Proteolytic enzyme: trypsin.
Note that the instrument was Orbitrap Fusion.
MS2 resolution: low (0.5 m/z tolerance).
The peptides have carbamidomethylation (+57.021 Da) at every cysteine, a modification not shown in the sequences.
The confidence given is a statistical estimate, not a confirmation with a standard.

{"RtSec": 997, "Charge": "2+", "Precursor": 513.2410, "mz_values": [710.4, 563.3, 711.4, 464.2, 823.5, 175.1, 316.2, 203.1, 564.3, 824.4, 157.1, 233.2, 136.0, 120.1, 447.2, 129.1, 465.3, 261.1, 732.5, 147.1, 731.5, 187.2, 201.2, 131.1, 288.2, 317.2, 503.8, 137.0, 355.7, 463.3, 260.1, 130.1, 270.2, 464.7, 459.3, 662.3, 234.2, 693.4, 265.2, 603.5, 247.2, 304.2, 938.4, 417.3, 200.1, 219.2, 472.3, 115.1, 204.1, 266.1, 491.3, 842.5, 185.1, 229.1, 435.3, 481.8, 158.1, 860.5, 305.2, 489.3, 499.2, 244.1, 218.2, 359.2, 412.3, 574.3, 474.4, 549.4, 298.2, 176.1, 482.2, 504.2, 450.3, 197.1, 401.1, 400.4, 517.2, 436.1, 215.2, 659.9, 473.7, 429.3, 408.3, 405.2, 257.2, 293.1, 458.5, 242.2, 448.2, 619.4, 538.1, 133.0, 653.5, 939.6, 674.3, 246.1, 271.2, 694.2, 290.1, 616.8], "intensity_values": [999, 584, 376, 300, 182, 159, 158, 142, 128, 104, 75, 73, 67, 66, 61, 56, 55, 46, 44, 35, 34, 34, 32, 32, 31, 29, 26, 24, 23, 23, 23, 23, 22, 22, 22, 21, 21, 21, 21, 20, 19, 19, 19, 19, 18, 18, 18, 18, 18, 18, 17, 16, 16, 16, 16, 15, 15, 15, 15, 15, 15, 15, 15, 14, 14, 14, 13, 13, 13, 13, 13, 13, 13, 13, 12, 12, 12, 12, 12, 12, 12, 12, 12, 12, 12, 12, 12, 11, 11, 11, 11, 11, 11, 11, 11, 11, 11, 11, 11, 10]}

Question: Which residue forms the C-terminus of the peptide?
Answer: Arginine (R).

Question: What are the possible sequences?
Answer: SDIFVCER (near certain, 99%)

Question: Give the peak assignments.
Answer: 120.1 = immonium F; 157.1 = y(1)-H2O+; 175.1 = y(1)+ or a(2)+; 203.1 = b(2)+; 288.2 = a(3)+; 316.2 = b(3)+; 447.2 = y(3)-NH3+; 448.2 = y(3)-NH3+ iso1; 463.3 = b(4)+; 464.2 = y(3)+; 563.3 = y(4)+; 564.3 = y(4)+ iso1; 693.4 = y(5)-NH3+; 694.2 = y(5)-NH3+ iso1; 710.4 = y(5)+; 711.4 = y(5)+ iso1; 823.5 = y(6)+; 824.4 = y(6)+ iso1

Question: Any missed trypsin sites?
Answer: No site was missed.

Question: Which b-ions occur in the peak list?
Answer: b2, b3 and b4.